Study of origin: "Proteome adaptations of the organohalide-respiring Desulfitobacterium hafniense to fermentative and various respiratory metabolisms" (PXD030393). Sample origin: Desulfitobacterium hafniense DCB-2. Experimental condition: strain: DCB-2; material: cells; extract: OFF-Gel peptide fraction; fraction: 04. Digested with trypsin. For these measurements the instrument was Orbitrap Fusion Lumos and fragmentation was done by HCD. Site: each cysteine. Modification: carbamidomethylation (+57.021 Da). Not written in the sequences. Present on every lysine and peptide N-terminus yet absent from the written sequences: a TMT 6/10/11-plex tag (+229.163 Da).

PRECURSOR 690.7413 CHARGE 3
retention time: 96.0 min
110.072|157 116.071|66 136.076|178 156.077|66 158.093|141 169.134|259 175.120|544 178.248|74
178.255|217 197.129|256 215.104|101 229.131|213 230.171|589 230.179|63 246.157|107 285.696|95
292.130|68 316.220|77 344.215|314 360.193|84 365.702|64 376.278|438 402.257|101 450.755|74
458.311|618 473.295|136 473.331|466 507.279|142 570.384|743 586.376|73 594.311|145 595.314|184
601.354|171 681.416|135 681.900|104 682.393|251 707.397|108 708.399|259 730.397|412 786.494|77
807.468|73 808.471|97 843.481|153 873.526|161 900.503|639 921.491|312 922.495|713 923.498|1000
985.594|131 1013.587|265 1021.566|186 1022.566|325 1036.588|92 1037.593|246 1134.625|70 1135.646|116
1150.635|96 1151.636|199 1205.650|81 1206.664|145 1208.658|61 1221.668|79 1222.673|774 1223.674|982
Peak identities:
376.28 → y1
473.33 → y2
570.38 → y3
285.70 → y3++
402.26 → b2
473.30 → b3
601.35 → b4
730.40 → b5
843.48 → b6
900.50 → b7
1013.59 → b8
681.42 → y4-NH3
985.59 → a8
360.19 → internal PVY
136.08 → immonium Y
230.17 → intact tag
Peptide: TAAQELGLPVYQPPK
Confidence: confident, 99%
Next best: -
Error: +4.5 ppm; Bond coverage: 10 of 14; Taxon: Desulfitobacterium hafniense
Probable second peptide in the scan: NYSIVDVIAR, 2+, precursor 689.90. Ions: y1 175.12, y2 246.16, y4 458.31, b2 507.28, b3 594.31, b4 707.40, b6 921.49